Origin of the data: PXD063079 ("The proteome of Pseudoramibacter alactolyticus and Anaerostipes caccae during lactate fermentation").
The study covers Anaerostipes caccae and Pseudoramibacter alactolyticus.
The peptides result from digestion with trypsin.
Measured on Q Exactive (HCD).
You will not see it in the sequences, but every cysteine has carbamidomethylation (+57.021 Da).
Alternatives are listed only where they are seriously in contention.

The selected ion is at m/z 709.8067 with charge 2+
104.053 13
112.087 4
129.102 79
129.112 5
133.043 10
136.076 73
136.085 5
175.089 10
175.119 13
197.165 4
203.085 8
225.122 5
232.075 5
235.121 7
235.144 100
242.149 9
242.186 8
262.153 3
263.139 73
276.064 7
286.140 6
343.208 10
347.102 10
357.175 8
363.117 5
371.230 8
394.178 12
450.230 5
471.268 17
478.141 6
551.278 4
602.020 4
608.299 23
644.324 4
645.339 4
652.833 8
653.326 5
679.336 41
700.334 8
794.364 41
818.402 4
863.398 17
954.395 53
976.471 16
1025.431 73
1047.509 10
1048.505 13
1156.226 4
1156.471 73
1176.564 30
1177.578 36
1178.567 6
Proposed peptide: YVMACDAGTTSSR
Conf.: 0.99
Runners-up: nothing close
PTMs: only the fixed ones | Monoisotopic mass: 1417.5966 Da | Error: +1.6 ppm | Bond coverage: 10 of 12 | Observed mass: 1417.599 Da | Order taken from the database: Y1-V2, T10-S11
Labelled peaks:
* 175.119 = y1+
* 262.153 = y2+
* 450.230 = y4+
* 551.278 = y5+
* 608.299 = y6+
* 679.336 = y7+
* 794.364 = y8+
* 954.395 = y9+
* 1025.431 = y10+
* 1156.471 = y11+
* 263.139 = b2+
* 394.178 = b3+
* 235.144 = a2+
* 175.089 = int MA-CO
* 203.085 = int MA
* 232.075 = int AC
* 276.064 = int CD
* 347.102 = int ACD
* 363.117 = int MAC
* 478.141 = int MACD
* 104.053 = imm(M)
* 112.087 = imm(R-NH3)
* 129.112 = imm(R)
* 133.043 = imm(C(cam))
* 136.076 = imm(Y)